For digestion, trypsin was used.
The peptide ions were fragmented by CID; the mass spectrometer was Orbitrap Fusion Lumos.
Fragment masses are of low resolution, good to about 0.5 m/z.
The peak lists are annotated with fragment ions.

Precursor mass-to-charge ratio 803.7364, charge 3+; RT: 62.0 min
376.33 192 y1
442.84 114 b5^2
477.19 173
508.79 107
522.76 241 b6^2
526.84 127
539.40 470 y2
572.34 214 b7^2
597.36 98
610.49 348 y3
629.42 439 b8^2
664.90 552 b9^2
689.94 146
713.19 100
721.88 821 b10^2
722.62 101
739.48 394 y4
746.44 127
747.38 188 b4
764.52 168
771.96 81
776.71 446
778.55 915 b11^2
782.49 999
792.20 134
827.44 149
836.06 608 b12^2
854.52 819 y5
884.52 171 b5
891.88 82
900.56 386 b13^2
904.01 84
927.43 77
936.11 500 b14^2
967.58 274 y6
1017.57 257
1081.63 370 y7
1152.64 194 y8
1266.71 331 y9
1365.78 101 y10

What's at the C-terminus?
The residue is lysine (K).

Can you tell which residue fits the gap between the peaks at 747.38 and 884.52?
The gap is 137.14, which matches histidine (H), residue mass 137.06.

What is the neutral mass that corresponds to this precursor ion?
Using (m/z − 1.00728) × 3, the mass is 2408.187 Da.

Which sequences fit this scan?
(tmt)-EM(ox)IQHC(cam)VNANIDEAYK(tmt)
P(correct): 99%

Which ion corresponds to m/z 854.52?
The peak at m/z 854.52 is the ion y5, which here means the last 5 residues (DEAYK), charge 1+.

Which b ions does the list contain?
b4, b5, b6, b7, b8, b9, b10, b11, b12, b13 and b14.

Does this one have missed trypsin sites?
Missed cleavages: none.